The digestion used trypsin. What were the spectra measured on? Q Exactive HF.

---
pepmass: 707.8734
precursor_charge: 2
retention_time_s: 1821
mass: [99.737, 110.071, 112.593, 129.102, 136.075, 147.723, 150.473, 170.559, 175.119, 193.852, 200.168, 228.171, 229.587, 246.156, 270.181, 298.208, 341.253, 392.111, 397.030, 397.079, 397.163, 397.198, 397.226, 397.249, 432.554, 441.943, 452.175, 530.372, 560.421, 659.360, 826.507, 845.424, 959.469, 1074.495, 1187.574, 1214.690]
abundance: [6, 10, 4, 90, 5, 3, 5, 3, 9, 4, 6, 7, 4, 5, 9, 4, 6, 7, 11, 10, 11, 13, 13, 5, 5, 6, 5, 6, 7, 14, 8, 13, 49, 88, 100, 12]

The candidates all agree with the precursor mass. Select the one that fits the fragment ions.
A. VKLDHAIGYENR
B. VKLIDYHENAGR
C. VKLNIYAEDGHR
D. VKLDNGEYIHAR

VKLDNGEYIHAR, candidate D. The matched b and y ions number 6 for A, 5 for B, 5 for C and 9 for D.

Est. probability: 99%
Fragment ions:
1187.574	y10
1074.495	y9
959.469	y8
659.360	y5
845.424	y7
110.071	imm. H
175.119	y1
228.171	b2
341.253	b3
136.075	imm. Y
246.156	y2